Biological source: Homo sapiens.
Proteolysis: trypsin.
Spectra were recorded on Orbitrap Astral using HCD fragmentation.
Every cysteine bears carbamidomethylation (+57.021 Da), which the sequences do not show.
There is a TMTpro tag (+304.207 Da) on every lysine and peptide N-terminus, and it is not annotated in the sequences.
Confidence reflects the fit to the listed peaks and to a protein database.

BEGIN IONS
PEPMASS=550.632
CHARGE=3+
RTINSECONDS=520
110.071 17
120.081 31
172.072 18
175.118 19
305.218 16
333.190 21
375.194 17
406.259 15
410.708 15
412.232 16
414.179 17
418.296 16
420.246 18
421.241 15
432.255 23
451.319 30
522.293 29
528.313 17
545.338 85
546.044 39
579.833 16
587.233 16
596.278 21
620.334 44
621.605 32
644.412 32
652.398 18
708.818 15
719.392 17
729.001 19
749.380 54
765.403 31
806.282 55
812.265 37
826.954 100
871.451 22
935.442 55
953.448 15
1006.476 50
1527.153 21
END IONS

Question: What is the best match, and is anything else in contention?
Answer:
#1 WEEADAVIVSAR [0.99]

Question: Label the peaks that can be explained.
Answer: 545.338 [y5]; 935.442 [b5]; 749.380 [b3]; 1006.476 [b6]; 620.334 [b2]; 644.412 [y6]; 432.255 [y4]; 333.190 [y3]; 175.118 [y1]; 528.313 [y5-NH3]